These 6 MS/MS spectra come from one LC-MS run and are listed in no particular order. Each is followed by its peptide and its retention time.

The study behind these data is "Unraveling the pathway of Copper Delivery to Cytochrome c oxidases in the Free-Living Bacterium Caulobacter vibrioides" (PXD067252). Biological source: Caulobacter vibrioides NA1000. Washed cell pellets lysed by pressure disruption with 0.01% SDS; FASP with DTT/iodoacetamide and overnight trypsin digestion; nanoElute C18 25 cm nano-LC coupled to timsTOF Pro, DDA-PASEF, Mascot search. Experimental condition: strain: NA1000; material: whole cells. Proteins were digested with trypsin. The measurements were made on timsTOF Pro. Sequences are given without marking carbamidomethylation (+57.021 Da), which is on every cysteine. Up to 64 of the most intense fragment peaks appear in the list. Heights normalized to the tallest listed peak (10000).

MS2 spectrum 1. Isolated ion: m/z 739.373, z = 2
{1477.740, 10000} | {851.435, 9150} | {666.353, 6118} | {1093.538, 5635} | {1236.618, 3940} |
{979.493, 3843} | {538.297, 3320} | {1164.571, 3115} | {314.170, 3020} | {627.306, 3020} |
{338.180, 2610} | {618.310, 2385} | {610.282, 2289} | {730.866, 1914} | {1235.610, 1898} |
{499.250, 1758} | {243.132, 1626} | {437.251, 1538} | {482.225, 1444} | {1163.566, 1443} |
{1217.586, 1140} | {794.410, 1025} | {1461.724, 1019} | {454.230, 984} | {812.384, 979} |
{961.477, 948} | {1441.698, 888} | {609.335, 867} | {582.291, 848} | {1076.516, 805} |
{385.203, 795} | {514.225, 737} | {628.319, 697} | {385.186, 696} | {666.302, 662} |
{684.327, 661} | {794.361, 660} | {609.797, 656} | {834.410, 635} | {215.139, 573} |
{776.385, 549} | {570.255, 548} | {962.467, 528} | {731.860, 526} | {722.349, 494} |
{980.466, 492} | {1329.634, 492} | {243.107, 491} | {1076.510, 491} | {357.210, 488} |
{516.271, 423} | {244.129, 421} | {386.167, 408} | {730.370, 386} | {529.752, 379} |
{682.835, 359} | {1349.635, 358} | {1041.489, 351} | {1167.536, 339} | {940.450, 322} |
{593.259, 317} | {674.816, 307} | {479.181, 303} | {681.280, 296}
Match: IEAANQGQGATVYR
Estimated probability: 99%
Assignments: 215.139: a2+, 243.107: internal NQ, 243.132: b2+, 314.170: b3+, 338.180: y2+, 357.210: a4+, 385.203: b4+, 386.167: internal EAAN, 437.251: y3+, 482.225: b5-NH3+, 499.250: b5+, 538.297: y4+, 609.335: y5+, 609.797: y12-NH3++, 610.282: b6-NH3+, 618.310: y12++, 627.306: b6+, 666.353: y6+, 682.835: y13++, 684.327: b7+, 730.370: precursor-H2O++, 730.866: precursor-NH3++, 794.410: y7+, 812.384: b8+, 834.410: y8-NH3+, 851.435: y8+, 940.450: b10+, 961.477: y9-H2O+, 962.467: y9-NH3+, 979.493: y9+, 1041.489: b11+, 1076.510: y10-NH3+, 1093.538: y10+, 1164.571: y11+, 1217.586: y12-H2O+, 1235.610: y12+, 1477.740: precursor+
Eluted at 20.2 min

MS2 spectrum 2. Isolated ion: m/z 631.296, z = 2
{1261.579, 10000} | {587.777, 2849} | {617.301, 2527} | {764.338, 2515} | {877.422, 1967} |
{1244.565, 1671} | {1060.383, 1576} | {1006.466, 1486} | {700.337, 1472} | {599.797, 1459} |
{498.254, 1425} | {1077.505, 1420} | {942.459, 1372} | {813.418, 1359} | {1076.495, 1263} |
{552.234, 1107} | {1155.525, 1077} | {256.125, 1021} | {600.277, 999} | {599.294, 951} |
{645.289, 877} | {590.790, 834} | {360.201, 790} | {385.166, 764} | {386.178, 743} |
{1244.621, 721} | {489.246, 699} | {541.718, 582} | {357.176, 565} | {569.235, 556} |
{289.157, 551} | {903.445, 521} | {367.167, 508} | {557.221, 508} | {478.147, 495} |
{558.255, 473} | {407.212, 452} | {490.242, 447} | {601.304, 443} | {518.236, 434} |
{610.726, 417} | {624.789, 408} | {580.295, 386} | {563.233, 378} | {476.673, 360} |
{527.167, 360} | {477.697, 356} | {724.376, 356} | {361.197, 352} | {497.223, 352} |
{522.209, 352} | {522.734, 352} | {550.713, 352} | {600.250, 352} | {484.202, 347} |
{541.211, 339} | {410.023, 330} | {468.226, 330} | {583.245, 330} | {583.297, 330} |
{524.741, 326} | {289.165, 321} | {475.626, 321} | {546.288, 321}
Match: SPAELM(ox)QEANR
Estimated probability: 99%
Assignments: 256.125: b3+, 289.165: y2+, 357.176: a4+, 360.201: y3+, 367.167: b4-H2O+, 385.166: b4+, 489.246: y4+, 498.254: b5+, 587.777: y10++, 599.294: y5-H2O+, 600.277: y5-NH3+, 617.301: y5+, 645.289: b6+, 700.337: y6-CH4SO+, 764.338: y6+, 813.418: y7-CH4SO+, 877.422: y7+, 1006.466: y8+, 1077.505: y9+
Eluted at 18.1 min

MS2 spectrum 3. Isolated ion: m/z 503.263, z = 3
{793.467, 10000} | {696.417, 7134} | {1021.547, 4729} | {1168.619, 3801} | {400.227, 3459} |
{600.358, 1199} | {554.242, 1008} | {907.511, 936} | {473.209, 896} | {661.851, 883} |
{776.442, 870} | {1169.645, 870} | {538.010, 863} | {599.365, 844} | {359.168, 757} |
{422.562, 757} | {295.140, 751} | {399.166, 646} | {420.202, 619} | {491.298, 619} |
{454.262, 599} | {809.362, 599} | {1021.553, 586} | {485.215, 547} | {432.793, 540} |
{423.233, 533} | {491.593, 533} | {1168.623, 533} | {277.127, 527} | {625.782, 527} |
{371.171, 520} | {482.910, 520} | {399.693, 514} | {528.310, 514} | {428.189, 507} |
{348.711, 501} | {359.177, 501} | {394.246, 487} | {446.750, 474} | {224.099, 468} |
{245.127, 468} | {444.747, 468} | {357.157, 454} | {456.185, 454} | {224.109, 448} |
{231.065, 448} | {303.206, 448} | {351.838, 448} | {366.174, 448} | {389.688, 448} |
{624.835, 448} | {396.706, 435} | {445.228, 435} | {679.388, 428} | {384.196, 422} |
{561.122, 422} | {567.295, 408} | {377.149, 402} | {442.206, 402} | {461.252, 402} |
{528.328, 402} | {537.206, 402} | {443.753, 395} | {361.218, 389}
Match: ANGPFGGNPPAKPQR
Estimated probability: 99%
Assignments: 245.127: internal PF, 348.711: y6++, 394.246: internal PPAK, 400.227: y3+, 422.562: y12+++, 454.262: y8++, 491.298: internal PPAKP, 528.328: y4+, 599.365: y5+, 624.835: y12-NH3++, 661.851: y13++, 679.388: y6-NH3+, 696.417: y6+, 776.442: y7-NH3+, 793.467: y7+, 907.511: y8+, 1021.553: y10+, 1168.623: y11+
Eluted at 20.3 min

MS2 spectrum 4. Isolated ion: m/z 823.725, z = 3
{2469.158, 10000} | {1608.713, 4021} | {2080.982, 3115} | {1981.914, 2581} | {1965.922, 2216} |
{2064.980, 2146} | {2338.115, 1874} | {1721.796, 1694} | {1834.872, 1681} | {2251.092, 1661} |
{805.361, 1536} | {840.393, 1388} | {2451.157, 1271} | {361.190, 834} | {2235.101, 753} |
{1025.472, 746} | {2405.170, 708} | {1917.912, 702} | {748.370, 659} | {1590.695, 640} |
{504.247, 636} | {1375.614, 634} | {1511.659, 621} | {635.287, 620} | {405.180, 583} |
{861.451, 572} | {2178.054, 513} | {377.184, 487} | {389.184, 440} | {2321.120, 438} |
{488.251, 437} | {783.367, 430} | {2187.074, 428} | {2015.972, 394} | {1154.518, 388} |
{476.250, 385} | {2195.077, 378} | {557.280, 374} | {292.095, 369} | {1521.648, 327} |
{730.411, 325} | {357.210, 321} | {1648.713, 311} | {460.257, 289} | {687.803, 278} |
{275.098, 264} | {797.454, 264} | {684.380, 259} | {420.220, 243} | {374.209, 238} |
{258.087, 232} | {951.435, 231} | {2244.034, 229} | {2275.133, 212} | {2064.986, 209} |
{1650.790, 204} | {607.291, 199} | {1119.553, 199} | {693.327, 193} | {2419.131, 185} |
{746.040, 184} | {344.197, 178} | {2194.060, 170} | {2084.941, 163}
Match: M(ox)SGLVMLLPHGYEGQGPEHSSAR
Estimated probability: 85%
Alternatives: MSGLVM(ox)LLPHGYEGQGPEHSSAR (15%)
These differ only in where the modification sits.
Assignments (top candidate): 292.095: b3+, 344.197: internal LVM, 357.210: internal SGLV, 377.184: a4+, 405.180: b4+, 420.220: y4+, 476.250: a5+, 504.247: b5+, 557.280: y5+, 607.291: a6+, 635.287: b6+, 687.803: y13++, 748.370: b7+, 783.367: y7+, 797.454: b8-CH4SO+, 840.393: y8+, 861.451: b8+, 951.435: y9-NH3+, 1025.472: y10+, 1154.518: y11+, 1511.659: y14+, 1590.695: y15-H2O+, 1608.713: y15+, 1721.796: y16+, 1834.872: y17+, 1965.922: y18+, 2064.986: y19+, 2178.054: y20+, 2235.101: y21+, 2469.158: precursor+
Eluted at 36.0 min

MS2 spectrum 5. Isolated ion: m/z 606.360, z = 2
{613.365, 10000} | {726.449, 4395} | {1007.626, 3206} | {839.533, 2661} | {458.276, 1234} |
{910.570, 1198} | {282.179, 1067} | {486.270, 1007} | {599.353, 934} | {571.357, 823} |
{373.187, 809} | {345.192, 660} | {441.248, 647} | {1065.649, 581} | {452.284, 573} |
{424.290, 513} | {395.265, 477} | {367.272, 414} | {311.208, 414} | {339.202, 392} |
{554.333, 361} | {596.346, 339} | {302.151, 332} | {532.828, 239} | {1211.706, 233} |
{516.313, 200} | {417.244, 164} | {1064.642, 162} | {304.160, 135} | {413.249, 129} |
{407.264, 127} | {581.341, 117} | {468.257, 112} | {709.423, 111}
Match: FGPALLPVIER
Estimated probability: 99%
Assignments: 282.179: internal PAL, 302.151: b3+, 304.160: y2+, 339.202: internal GPAL, 345.192: a4+, 373.187: b4+, 395.265: internal PALL, 417.244: y3+, 458.276: a5+, 468.257: b5-H2O+, 486.270: b5+, 516.313: y4+, 532.828: y10++, 571.357: a6+, 581.341: b6-H2O+, 599.353: b6+, 613.365: y5+, 709.423: y6-NH3+, 726.449: y6+, 839.533: y7+, 910.570: y8+, 1007.626: y9+, 1064.642: y10+, 1211.706: precursor+
Eluted at 42.3 min

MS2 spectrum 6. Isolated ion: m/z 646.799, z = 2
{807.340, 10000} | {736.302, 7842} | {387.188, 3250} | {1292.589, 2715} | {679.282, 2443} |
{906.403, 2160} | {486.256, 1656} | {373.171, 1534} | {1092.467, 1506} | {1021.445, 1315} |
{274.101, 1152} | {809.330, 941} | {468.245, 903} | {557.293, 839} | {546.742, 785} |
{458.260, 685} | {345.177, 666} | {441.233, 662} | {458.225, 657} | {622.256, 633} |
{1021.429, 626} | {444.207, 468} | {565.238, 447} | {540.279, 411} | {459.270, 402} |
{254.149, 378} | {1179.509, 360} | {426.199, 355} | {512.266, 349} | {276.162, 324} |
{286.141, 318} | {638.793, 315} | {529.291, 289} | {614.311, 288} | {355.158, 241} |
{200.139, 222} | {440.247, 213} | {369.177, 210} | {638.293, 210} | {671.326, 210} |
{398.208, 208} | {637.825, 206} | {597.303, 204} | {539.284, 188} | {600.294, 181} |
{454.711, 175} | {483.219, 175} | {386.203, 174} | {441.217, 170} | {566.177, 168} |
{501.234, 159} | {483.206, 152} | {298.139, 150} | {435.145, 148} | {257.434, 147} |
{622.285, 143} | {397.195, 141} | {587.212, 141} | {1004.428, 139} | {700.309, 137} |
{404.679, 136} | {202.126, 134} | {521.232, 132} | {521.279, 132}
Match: LSADVAGGGCETR
Estimated probability: 99%
Assignments: 254.149: b3-H2O+, 274.101: internal SAD, 276.162: y2+, 286.141: internal ADV, 369.177: b4-H2O+, 373.171: internal SADV, 387.188: b4+, 458.260: a5+, 468.245: b5-H2O+, 486.256: b5+, 539.284: b6-H2O+, 546.742: y11++, 557.293: b6+, 565.238: y4+, 614.311: b7+, 622.256: y5+, 638.293: precursor-NH3++, 638.793: precursor-NH3++ isotope, 671.326: b8+, 679.282: y6+, 736.302: y7+, 807.340: y8+, 906.403: y9+, 1004.428: y10-NH3+, 1021.429: y10+, 1092.467: y11+, 1179.509: y12+, 1292.589: precursor+
Eluted at 19.8 min